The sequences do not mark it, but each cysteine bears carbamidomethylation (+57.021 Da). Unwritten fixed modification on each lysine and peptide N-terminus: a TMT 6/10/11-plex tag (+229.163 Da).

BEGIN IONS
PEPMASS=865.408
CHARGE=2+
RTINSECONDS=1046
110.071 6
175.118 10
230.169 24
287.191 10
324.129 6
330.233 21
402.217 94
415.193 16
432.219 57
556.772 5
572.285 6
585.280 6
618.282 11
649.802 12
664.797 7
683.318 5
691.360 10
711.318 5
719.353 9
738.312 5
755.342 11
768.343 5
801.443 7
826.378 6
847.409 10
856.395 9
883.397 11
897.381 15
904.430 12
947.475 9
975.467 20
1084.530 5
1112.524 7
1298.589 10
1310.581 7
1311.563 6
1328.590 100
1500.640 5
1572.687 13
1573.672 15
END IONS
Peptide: GDP[Oxidation]GFQGAHGEP[Oxidation]GSR
How sure: more likely than not, 75%
Ion assignments: 110.071 is Imm-H, 175.118 is y1, 230.169 is intact tag, 287.191 is b1, 324.129 is internal-HGE, 402.217 is b2, 415.193 is y4-NH3, 432.219 is y4, 556.772 is b9^2, 572.285 is b4, 585.280 is b10^2, 618.282 is y6, 649.802 is b11^2, 664.797 is y13^2, 691.360 is a5, 719.353 is b5, 738.312 is y7-NH3, 755.342 is y7, 826.378 is y8, 847.409 is b6, 856.395 is precursor-H2O^2, 883.397 is y9, 904.430 is b7, 947.475 is a8, 975.467 is b8, 1084.530 is a9, 1112.524 is b9, 1298.589 is b11, 1310.581 is y13-H2O, 1311.563 is y13-NH3, 1328.590 is y13

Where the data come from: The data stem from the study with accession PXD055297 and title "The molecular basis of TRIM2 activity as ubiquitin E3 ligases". The study's record names Homo sapiens and Mus musculus. Cleavage enzyme: trypsin. The experiment used HCD for fragmentation.